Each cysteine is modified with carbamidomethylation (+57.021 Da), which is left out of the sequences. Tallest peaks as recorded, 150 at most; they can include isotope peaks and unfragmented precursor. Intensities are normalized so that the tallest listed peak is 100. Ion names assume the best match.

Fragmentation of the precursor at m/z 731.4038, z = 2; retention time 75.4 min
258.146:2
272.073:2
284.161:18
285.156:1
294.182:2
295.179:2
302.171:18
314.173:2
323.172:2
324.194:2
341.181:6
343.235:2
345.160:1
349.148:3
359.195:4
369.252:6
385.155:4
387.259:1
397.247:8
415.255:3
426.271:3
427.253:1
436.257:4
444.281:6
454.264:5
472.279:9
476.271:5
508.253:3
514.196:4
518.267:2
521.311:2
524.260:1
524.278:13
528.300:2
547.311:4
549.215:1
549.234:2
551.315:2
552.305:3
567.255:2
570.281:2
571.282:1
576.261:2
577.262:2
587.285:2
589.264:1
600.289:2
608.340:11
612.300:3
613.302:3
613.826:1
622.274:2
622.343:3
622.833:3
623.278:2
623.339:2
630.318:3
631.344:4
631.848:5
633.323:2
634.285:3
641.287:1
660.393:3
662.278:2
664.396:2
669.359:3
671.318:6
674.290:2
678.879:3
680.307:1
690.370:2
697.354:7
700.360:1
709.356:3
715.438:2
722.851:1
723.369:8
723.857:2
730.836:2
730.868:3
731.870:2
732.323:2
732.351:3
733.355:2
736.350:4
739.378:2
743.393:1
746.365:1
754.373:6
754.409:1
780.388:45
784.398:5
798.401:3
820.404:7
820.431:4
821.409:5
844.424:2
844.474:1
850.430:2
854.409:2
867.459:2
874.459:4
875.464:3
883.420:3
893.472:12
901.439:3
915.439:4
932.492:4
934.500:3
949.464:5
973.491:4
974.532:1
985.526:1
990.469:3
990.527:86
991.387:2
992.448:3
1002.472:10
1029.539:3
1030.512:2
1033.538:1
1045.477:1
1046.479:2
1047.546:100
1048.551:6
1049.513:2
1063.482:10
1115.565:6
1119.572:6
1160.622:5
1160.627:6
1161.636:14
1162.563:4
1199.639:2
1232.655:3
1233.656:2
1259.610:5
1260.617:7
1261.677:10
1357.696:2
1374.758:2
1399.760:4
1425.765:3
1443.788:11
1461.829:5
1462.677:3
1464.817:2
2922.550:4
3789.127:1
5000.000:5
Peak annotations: 294.182: y2; 521.311: y4; 608.340: y5; 723.369: y6; 780.388: y7; 893.472: y8; 990.527: y9; 1047.546: y10; 524.278: y10²⁺; 1160.627: y11; 1261.677: y12; 631.344: y12²⁺; 1374.758: y13; 302.171: b3; 415.255: b4; 472.279: b5; 973.491: y9-NH3; 1029.539: y10-H2O; 1030.512: y10-NH3; 622.343: y12-H2O²⁺; 622.833: y12-NH3²⁺; 678.879: y13-H2O²⁺; 284.161: b3-H2O; 397.247: b4-H2O; 454.264: b5-H2O; 551.315: b6-H2O; 664.396: b7-H2O; 387.259: a4; 444.281: a5; 623.339: y12-NH3²⁺ iso1; 631.848: y12²⁺ iso1; 1048.551: y10 iso1
Match: SLTLGPIGDSNLFK, almost certain, 99%
Modified residues: none
Elemental formula: C66H108N16O21
Monoisotopic mass: 1460.7875 Da
Mass error: +3.8 ppm
Share of listed intensity explained: 52%
Cleavages seen: 11 of 13
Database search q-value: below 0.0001
Measured neutral mass: 1460.793 Da

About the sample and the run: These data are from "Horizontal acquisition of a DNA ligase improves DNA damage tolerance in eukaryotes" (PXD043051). Sample species: Adineta vaga. The sample: material: whole animal soluble protein extract. Peptides were generated by digestion with trypsin. The data come from timsTOF Pro.